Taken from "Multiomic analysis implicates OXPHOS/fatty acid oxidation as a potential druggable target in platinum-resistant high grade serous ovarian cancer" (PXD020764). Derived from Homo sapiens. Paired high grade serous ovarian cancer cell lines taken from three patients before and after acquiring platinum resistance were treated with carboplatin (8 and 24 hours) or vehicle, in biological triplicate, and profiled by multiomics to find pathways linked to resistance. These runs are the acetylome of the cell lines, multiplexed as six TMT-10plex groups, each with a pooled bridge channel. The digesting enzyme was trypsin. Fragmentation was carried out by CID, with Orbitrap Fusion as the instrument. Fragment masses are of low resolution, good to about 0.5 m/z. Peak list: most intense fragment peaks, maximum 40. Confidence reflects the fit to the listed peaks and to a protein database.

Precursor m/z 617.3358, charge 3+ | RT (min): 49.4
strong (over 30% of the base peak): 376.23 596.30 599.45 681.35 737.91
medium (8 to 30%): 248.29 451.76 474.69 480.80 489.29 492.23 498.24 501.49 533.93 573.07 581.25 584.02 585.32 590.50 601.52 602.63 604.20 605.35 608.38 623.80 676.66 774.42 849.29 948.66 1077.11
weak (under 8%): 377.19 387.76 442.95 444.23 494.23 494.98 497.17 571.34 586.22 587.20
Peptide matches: {"(+229.16)-YDDPEVQK(+42.01)DIK(+229.16)": "near certain, 99%"}
Molecular formula: C77[13C]8H134N16[15N]2O27
Precursor mass error: -1.0 ppm
Share of listed intensity explained: 43%
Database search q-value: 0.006
Protein match: Stress-70 protein, mitochondrial (HSPA9, P38646)
Position in protein: 128-138
Precursor neutral mass: 1848.986 Da
Order not fixed by the main ion series: Y1-E5
Assigned peaks:
376.23 → y1
377.19 → y1 iso1
387.76 → y4^2
442.95 → y5-H2O^2
451.76 → y5^2
474.69 → b6^2
489.29 → y2
492.23 → y6-H2O^2
501.49 → y6^2
587.20 → y3-NH3
604.20 → y3
623.80 → b8^2
681.35 → b9^2
737.91 → b10^2
774.42 → y4
849.29 → b5